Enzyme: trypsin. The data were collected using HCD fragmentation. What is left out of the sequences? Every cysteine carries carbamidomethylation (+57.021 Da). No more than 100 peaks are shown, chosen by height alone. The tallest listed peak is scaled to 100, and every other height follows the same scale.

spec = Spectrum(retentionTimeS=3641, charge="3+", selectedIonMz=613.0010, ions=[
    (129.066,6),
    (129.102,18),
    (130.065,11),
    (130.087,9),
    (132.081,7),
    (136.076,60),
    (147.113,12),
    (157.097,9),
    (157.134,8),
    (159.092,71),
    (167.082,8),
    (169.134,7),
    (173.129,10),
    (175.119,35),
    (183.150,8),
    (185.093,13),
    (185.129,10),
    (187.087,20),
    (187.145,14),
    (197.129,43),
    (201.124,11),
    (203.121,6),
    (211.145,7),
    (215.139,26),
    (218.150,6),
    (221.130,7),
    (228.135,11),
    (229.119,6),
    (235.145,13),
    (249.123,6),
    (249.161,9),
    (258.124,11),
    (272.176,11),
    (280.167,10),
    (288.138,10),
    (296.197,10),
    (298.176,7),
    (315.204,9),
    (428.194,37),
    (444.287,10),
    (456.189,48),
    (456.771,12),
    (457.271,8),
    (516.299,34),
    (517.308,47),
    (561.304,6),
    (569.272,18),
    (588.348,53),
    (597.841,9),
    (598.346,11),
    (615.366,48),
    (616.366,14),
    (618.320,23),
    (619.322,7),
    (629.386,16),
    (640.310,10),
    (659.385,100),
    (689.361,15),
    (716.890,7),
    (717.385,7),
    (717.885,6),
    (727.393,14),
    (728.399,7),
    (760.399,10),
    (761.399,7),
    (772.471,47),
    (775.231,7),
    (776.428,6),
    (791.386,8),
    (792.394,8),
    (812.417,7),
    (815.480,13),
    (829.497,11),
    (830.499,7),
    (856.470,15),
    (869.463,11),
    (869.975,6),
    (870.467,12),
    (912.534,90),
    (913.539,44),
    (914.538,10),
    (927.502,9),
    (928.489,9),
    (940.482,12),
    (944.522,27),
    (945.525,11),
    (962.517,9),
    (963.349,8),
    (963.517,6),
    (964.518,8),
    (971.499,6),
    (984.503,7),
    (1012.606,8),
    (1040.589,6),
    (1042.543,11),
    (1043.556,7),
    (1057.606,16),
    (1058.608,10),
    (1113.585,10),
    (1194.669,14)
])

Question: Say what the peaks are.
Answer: y1 at 175.119 | y4 at 516.299 | y5 at 629.386 | y7 at 829.497 | y8 at 944.522 | y9 at 1057.606 | y10 at 1194.669 | y10²⁺ at 597.841 | y15²⁺ at 869.463 | b2 at 157.097 | b3 at 288.138 | y8-NH3 at 927.502 | y9-NH3 at 1040.589 | y12-H2O²⁺ at 716.890 | a2 at 129.102 | y10²⁺ iso1 at 598.346 | y12-H2O²⁺ iso1 at 717.385 | y12-H2O²⁺ iso2 at 717.885 | y7 iso1 at 830.499 | y8 iso1 at 945.525 | y9 iso1 at 1058.608

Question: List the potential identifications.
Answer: VGMVQQHLDTVLPMLR
Confidence: almost certain, 99%

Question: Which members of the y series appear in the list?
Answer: y1, y4, y5, y7, y8, y9, y10 and y15.

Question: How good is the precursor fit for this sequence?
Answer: The expected m/z is 612.9989, making the error +3.4 ppm.

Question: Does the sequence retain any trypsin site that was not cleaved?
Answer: Zero missed sites.

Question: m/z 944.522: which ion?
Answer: The peak at m/z 944.522 is y8: the last 8 residues (DTVLPMLR), charge 1+.